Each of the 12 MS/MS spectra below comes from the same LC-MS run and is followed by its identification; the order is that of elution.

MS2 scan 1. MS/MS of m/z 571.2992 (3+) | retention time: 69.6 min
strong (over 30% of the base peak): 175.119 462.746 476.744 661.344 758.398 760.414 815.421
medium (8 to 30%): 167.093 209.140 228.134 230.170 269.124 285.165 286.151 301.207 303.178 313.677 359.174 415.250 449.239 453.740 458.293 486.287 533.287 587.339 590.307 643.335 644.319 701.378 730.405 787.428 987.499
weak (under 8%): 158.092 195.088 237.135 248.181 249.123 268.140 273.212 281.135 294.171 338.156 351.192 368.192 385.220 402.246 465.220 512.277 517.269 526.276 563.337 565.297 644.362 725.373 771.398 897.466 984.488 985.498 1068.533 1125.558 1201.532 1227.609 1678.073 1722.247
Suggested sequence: (+229.16)-ANATGGGGHVQMVQR - 99%
Chemical formula: C67[13C]4H119N24[15N]O22S; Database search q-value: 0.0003
Peak assignments: 815.421 [b8]; 760.414 [y6]; 661.344 [y5]; 175.119 [y1]; 758.398 [b7]; 476.744 [b9(2+)]; 230.170 [whole tag]; 415.250 [b2]; 486.287 [b3]; 533.287 [y4]; 286.151 [y2-NH3]; 590.307 [b11(2+)]; 787.428 [a8]; 301.207 [b1]; 228.134 [int(VQ)]; 587.339 [b4]; 644.319 [y5-NH3]; 209.140 [int(HV-CO)]; 167.093 [int(GH-CO)]; 701.378 [b6]; 303.178 [y2]; 285.165 [y2-H2O]; 458.293 [a3]; 359.174 [int(VQM)]; 730.405 [a7]; 449.239 [y7(2+)]; 237.135 [int(HV)]; 1125.558 [y11]; 526.276 [b10(2+)]; 644.362 [b5]; 195.088 [int(GH)]; 158.092 [y1-NH3]; 385.220 [y3-NH3]; 273.212 [a1]; 402.246 [y3]; 1068.533 [y10]; 897.466 [y7]; 565.297 [precursor-H2O(3+)]; 517.269 [b10-H2O(2+)]

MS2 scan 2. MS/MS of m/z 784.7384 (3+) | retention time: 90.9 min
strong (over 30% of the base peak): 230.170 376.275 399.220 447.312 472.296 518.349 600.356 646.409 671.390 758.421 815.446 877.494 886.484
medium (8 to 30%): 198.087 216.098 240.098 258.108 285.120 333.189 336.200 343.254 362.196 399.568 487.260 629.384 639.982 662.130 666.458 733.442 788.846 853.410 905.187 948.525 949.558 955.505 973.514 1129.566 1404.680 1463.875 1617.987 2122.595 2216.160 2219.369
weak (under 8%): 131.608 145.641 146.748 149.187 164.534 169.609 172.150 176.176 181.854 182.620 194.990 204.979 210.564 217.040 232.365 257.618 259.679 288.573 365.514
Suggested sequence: (+229.16)-LEQASGASSSQEAGSSQAAK(+229.16) - 99%
Chemical formula: C90[13C]8H164N26[15N]2O38; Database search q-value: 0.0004
Peak assignments: 447.312 [y2]; 518.349 [y3]; 376.275 [y1]; 886.484 [b7]; 758.421 [b5]; 230.170 [whole tag]; 877.494 [y7]; 600.356 [b3]; 671.390 [b4]; 646.409 [y4]; 815.446 [b6]; 472.296 [b2]; 973.514 [b8]; 733.442 [y5]; 1129.566 [b10-H2O]; 216.098 [int(SQ)]; 258.108 [int(EQ)]; 955.505 [b8-H2O]; 1404.680 [b12]; 948.525 [y8]; 198.087 [int(SQ-H2O)]; 343.254 [b1]; 629.384 [y4-NH3]; 240.098 [int(EQ-H2O)]; 259.679 [y3(2+)]

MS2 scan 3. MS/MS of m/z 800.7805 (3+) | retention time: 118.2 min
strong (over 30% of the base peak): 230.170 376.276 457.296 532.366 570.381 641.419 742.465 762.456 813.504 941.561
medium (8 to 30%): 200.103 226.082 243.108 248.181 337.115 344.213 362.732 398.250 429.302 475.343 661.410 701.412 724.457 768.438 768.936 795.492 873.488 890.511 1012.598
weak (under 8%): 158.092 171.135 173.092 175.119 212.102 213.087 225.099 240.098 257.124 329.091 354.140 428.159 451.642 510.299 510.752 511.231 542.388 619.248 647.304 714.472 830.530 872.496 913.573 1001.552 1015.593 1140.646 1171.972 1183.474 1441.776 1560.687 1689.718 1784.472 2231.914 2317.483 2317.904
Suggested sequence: (+229.16)-NLIATAQAQNQQQTEGVK(+229.16) - 99%
Chemical formula: C96[13C]8H176N28[15N]2O34; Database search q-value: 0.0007
Peak assignments: 376.276 [y1]; 532.366 [y3]; 570.381 [b3]; 230.170 [whole tag]; 641.419 [b4]; 762.456 [y5]; 457.296 [b2]; 941.561 [b7]; 742.465 [b5]; 813.504 [b6]; 1012.598 [b8]; 344.213 [b1]; 661.410 [y4]; 795.492 [b6-H2O]; 200.103 [int(AQ)]; 724.457 [b5-H2O]; 873.488 [y6-NH3]; 890.511 [y6]; 475.343 [y2]; 243.108 [int(QN)]; 429.302 [a2]; 1001.552 [y7-NH3]; 1140.646 [b9]; 542.388 [a3]; 714.472 [a5]; 872.496 [y6-H2O]; 257.124 [int(QQ)]; 173.092 [int(AT)]

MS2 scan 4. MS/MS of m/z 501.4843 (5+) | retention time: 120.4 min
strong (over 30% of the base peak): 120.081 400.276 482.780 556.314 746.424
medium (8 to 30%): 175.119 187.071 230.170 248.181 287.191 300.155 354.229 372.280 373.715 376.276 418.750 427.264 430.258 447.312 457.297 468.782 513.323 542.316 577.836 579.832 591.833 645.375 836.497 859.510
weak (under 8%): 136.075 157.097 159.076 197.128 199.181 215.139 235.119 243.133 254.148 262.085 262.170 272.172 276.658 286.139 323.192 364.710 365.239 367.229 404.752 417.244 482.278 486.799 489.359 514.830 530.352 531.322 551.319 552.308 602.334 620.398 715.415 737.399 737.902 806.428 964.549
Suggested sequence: (+229.16)-RHLAEQFAVGEIITDM(+15.99)AK(+229.16) - 90%
Chemical formula: C105[13C]8H185N27[15N]2O32S; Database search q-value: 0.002
Peak assignments: 482.780 [b6(2+)]; 556.314 [b7(2+)]; 746.424 [y5-CH4SO]; 120.081 [imm(F)]; 418.750 [b5(2+)]; 591.833 [b8(2+)]; 230.170 [whole tag]; 376.276 [y1]; 447.312 [y2]; 645.375 [y4-CH4SO]; 300.155 [int(GEI)]; 836.497 [b5]; 354.229 [b4(2+)]; 859.510 [y6-CH4SO]; 530.352 [y3-CH4SO]; 964.549 [b6]; 286.139 [int(VGE)]; 262.170 [b2(2+)]

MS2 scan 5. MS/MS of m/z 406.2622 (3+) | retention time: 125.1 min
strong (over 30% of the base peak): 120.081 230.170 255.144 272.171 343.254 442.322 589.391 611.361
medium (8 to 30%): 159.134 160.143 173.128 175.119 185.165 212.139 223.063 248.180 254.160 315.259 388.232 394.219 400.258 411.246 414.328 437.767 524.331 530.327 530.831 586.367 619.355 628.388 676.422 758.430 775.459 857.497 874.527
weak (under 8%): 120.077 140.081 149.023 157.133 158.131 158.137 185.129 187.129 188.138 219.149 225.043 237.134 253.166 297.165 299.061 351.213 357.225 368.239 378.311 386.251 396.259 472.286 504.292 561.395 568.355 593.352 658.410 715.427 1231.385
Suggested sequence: (+229.16)-LVFSIRPR - 99%
Chemical formula: C54[13C]4H98N15[15N]O12; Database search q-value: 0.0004
Peak assignments: 442.322 [b2]; 120.081 [imm(F)]; 343.254 [b1]; 272.171 [y2]; 611.361 [y5-NH3]; 230.170 [whole tag]; 589.391 [b3]; 255.144 [y2-NH3]; 758.430 [y6-NH3]; 175.119 [y1]; 411.246 [y3-NH3]; 524.331 [y4-NH3]; 775.459 [y6]; 676.422 [b4]; 437.767 [y7(2+)]; 315.259 [a1]; 414.328 [a2]; 857.497 [y7-NH3]; 628.388 [y5]; 874.527 [y7]; 388.232 [y6(2+)]; 254.160 [y2-H2O]; 400.258 [precursor-H2O(3+)]; 658.410 [b4-H2O]; 561.395 [a3]; 504.292 [int(FSIR)]; 357.225 [int(SIR)]

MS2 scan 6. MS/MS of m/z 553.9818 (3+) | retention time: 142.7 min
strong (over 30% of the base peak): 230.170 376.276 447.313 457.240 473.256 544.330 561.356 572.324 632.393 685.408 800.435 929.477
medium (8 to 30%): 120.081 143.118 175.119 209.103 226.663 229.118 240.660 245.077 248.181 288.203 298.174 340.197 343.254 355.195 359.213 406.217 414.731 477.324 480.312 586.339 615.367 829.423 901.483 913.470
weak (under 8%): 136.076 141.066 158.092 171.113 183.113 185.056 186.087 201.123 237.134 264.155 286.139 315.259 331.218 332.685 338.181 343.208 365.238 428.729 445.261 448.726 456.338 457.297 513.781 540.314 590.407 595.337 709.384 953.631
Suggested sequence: (+229.16)-ENVLDEVANAK(+229.16) - 99%
Chemical formula: C66[13C]8H124N16[15N]2O24; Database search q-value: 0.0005
Peak assignments: 800.435 [b5]; 572.324 [b3]; 230.170 [whole tag]; 376.276 [y1]; 929.477 [b6]; 632.393 [y4]; 561.356 [y3]; 473.256 [b2]; 447.313 [y2]; 544.330 [a3]; 685.408 [b4]; 245.077 [int(DE)]; 229.118 [int(LD)]; 615.367 [y4-NH3]; 901.483 [a6]; 359.213 [b1]; 143.118 [int(VA-CO)]; 201.123 [int(LD-CO)]; 445.261 [a2]; 186.087 [int(AN)]; 171.113 [int(VA)]; 331.218 [a1]; 158.092 [int(AN-CO)]

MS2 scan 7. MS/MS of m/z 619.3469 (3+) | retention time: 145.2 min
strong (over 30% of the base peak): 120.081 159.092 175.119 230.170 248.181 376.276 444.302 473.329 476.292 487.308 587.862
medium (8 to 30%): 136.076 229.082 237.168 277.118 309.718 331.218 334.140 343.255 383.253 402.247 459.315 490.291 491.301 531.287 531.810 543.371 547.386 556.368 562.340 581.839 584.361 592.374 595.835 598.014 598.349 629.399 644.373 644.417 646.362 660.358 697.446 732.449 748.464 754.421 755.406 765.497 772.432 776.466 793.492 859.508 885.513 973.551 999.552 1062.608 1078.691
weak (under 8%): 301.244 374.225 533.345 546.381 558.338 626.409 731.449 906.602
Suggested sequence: (+229.16)-RLFFWM(+15.99)QEPK(+229.16) - 90%
Chemical formula: C83[13C]8H136N18[15N]2O19S; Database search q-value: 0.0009
Peak assignments: 230.170 [whole tag]; 473.329 [y2]; 376.276 [y1]; 159.092 [imm(W)]; 120.081 [imm(F)]; 598.349 [precursor-CH4SO(3+) iso1]; 776.466 [b4-NH3]; 629.399 [b3-NH3]; 793.492 [b4]; 598.014 [precursor-CH4SO(3+)]; 584.361 [y3-H2O]; 237.168 [y2(2+)]; 490.291 [b5(2+)]; 765.497 [a4]; 1062.608 [b6-CH4SO]
Likely interfering peptide: (+229.16)-LTVTSQNLQLENLR (3+, m/z 620.03): 175.119 [y1]; 402.247 [y3]; 444.302 [b2]; 531.287 [y4]; 543.371 [b3]; 644.373 [y5]; 644.417 [b4]; 731.449 [b5]; 772.432 [y6]; 859.508 [b6]; 885.513 [y7]; 973.551 [b7]; 999.552 [y8]

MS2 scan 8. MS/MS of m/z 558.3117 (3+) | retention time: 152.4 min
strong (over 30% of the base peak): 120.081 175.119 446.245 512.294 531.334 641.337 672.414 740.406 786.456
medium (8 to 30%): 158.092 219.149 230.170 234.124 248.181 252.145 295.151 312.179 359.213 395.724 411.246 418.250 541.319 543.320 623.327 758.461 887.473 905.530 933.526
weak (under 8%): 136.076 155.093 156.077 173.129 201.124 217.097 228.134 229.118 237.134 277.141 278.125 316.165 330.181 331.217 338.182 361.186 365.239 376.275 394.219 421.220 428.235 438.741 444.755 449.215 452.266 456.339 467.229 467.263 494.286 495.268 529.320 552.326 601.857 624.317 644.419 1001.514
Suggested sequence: (+229.16)-ESLLNFVETVHR - 99%
Chemical formula: C72[13C]4H122N19[15N]O22; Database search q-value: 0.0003
Peak assignments: 786.456 [b5]; 120.081 [imm(F)]; 641.337 [y5]; 446.245 [b2]; 672.414 [b4]; 175.119 [y1]; 512.294 [y4]; 531.334 [a3]; 740.406 [y6]; 359.213 [b1]; 295.151 [y2-NH3]; 623.327 [y5-H2O]; 312.179 [y2]; 230.170 [whole tag]; 887.473 [y7]; 933.526 [b6]; 758.461 [a5]; 541.319 [b3-H2O]; 905.530 [a6]; 411.246 [y3]; 418.250 [a2]; 158.092 [y1-NH3]; 228.134 [int(LN)]; 644.419 [a4]; 428.235 [b2-H2O]; 331.217 [a1]; 201.124 [int(SL)]; 1001.514 [y8]; 237.134 [int(VH)]; 229.118 [int(VE)]; 394.219 [y3-NH3]; 494.286 [y4-H2O]; 338.182 [int(TVH)]; 173.129 [int(SL-CO)]; 495.268 [y4-NH3]; 361.186 [int(NFV)]

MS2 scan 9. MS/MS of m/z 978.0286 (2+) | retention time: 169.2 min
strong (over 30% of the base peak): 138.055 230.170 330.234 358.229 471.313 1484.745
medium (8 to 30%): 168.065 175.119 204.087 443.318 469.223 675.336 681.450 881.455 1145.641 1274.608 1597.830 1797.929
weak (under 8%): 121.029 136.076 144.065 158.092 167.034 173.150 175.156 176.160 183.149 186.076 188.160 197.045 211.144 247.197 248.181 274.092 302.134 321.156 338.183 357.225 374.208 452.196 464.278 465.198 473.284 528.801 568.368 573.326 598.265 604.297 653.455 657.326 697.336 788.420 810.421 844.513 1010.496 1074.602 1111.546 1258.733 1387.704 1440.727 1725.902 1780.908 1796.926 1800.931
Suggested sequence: (+229.16)-QLPIYTEAIVEMYR - 99%
Chemical formula: C87[13C]4H144N19[15N]O25S; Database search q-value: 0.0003
Peak assignments: 358.229 [b1]; 1484.745 [y12]; 230.170 [whole tag]; 471.313 [b2]; 330.234 [a1]; 443.318 [a2]; 175.119 [y1]; 1597.830 [y13]; 881.455 [y7]; 1274.608 [y10]; 469.223 [y3]; 681.450 [b4]; 1145.641 [b8]; 675.336 [int(PIYTEA)]; 1111.546 [y9]; 211.144 [int(LP)]; 844.513 [b5]; 183.149 [int(LP-CO)]; 321.156 [y2-NH3]; 136.076 [imm(Y)]; 1074.602 [b7]; 653.455 [a4]; 568.368 [b3]; 604.297 [int(PIYTE)]; 374.208 [int(PIY)]; 1387.704 [y11]; 1258.733 [b9]; 810.421 [y6]; 338.183 [y2]; 697.336 [y5]; 1010.496 [y8]; 465.198 [int(YTEA)]; 598.265 [y4]; 302.134 [int(TEA)]; 452.196 [y3-NH3]; 158.092 [y1-NH3]

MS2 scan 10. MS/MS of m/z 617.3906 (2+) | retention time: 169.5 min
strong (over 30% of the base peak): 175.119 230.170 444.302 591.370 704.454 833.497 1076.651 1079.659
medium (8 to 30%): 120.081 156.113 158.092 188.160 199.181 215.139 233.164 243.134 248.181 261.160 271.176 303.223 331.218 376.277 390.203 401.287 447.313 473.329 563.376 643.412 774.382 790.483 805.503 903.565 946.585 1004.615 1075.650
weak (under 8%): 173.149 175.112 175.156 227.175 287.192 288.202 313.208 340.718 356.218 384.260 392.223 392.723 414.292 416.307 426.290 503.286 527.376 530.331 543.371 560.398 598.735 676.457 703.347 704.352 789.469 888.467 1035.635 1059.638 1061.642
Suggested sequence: (+229.16)-TLFLELIR - 99%
Chemical formula: C56[13C]4H101N12[15N]O14; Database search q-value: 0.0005
Peak assignments: 833.497 [b5]; 175.119 [y1]; 230.170 [whole tag]; 591.370 [b3]; 704.454 [b4]; 444.302 [b2]; 401.287 [y3]; 331.218 [b1]; 903.565 [y7]; 120.081 [imm(F)]; 946.585 [b6]; 271.176 [y2-NH3]; 790.483 [y6]; 261.160 [int(LF)]; 390.203 [int(FLE)]; 805.503 [a5]; 303.223 [a1]; 243.134 [int(LE)]; 199.181 [int(LI-CO)]; 643.412 [y5]; 158.092 [y1-NH3]; 233.164 [int(LF-CO)]; 563.376 [a3]; 215.139 [int(LE-CO)]; 503.286 [int(LFLE)]; 356.218 [int(LEL)]; 384.260 [y3-NH3]; 676.457 [a4]; 288.202 [y2]; 530.331 [y4]; 227.175 [int(LI)]; 416.307 [a2]; 313.208 [y5-H2O(2+)]; 426.290 [b2-H2O]

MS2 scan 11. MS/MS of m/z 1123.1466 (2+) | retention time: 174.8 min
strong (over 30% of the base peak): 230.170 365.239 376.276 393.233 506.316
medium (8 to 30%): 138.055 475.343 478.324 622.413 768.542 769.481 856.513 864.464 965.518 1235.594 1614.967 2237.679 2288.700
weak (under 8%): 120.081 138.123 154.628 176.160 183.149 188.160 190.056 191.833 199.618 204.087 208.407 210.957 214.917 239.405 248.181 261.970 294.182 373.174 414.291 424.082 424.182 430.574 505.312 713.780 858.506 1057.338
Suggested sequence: (+229.16)-YLPSSSTPLTLSFFVK(+229.16) - 99%
Chemical formula: C102[13C]8H171N19[15N]2O28; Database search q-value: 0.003
Peak assignments: 230.170 [whole tag]; 393.233 [b1]; 376.276 [y1]; 506.316 [b2]; 365.239 [a1]; 478.324 [a2]; 622.413 [y3]; 965.518 [b7]; 475.343 [y2]; 856.513 [y5]; 769.481 [y4]; 864.464 [b6]; 373.174 [int(SSTP)]; 120.081 [imm(F)]

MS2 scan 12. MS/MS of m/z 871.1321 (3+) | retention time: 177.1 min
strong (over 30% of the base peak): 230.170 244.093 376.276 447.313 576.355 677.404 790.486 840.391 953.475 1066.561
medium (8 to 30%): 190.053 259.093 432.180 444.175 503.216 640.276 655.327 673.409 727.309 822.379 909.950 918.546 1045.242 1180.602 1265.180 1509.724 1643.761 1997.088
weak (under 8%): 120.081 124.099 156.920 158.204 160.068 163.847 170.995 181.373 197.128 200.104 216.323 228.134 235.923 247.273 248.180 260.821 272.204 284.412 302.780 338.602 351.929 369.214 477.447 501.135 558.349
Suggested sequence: (+42.01)-M(+15.99)ELAHSLLLNEEALAQITEAK(+229.16) - 99%
Chemical formula: C111[13C]4H192N27[15N]O38S; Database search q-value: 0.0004
Peak assignments: 677.404 [y4]; 953.475 [b8]; 376.276 [y1]; 447.313 [y2]; 230.170 [whole tag]; 840.391 [b7]; 1066.561 [b9]; 790.486 [y5]; 576.355 [y3]; 244.093 [int(NE)]; 822.379 [b7-H2O]; 918.546 [y6]; 1180.602 [b10]; 655.327 [b11(2+)]; 190.053 [b1]; 640.276 [b5]; 727.309 [b6]; 1509.724 [b13]; 432.180 [b3]; 444.175 [int(NEEA)]; 503.216 [b4]; 259.093 [int(EE)]; 200.104 [int(AQ)]; 558.349 [y3-H2O]; 228.134 [int(LN)]

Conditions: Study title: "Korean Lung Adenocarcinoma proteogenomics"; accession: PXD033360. Source organism: Homo sapiens. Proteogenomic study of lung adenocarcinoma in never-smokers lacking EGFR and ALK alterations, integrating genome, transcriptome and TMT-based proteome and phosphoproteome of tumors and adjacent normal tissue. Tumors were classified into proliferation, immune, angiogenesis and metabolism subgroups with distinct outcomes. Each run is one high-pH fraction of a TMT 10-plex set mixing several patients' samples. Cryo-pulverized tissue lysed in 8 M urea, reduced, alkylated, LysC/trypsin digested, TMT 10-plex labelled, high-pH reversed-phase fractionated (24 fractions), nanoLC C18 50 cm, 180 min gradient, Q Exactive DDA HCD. Protease used: trypsin. Note that the data were acquired on Q Exactive with HCD fragmentation.